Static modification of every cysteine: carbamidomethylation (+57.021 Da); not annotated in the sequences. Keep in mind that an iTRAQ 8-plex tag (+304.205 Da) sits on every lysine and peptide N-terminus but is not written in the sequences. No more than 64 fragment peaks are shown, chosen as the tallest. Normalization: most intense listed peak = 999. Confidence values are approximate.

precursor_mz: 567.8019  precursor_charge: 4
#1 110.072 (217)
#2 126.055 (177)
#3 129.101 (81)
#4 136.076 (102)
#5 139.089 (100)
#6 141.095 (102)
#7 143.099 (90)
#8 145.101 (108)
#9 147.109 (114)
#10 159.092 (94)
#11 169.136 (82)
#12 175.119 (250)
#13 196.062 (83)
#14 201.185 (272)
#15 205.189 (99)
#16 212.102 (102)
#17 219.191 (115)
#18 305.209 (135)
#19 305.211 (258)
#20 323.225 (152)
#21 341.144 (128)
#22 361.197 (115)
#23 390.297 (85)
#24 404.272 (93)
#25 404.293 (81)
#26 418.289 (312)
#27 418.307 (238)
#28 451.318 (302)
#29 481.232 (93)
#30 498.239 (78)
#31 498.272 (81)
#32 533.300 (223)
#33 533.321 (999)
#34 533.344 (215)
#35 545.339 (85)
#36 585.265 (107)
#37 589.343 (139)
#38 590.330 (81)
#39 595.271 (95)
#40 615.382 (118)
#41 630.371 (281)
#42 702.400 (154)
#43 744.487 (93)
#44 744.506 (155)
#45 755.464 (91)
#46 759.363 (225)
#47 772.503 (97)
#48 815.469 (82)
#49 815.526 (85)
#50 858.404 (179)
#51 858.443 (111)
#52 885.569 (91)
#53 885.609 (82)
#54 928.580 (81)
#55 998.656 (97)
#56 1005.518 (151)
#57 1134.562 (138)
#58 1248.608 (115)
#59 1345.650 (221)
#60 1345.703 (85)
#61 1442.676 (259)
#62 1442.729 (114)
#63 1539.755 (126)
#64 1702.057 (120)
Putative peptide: IDPVPPPNEFVFNHWR
Certainty: very strong, 99%
Precursor mass error: -0.4 ppm; Bond coverage: 13 of 15; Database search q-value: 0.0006; Protein match: Hexosyltransferase (B3GALT2, A0ABI7YQS1); Organism: Felis catus
Marked peaks: 110.072 immonium H, 159.092 immonium W, 175.119 y(1), 212.102 internal-PN, 305.211 whole tag, 341.144 internal-PNE, 361.197 y(2), 390.297 a(1), 418.289 b(1), 481.232 y(3)-NH3, 533.321 b(2), 585.265 internal-PPNEF, 595.271 y(4)-NH3, 630.371 b(3), 759.363 y(5), 858.443 y(6), 1005.518 y(7), 1134.562 y(8), 1248.608 y(9), 1345.650 y(10), 1442.676 y(11), 1539.755 y(12)

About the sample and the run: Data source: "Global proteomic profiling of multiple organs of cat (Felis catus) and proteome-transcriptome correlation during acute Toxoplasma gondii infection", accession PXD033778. The sample analysed here came from Felis catus. Experimental condition: time: 7 days post-infection. Peptides were generated by digestion with trypsin. Spectra were acquired on TripleTOF 5600.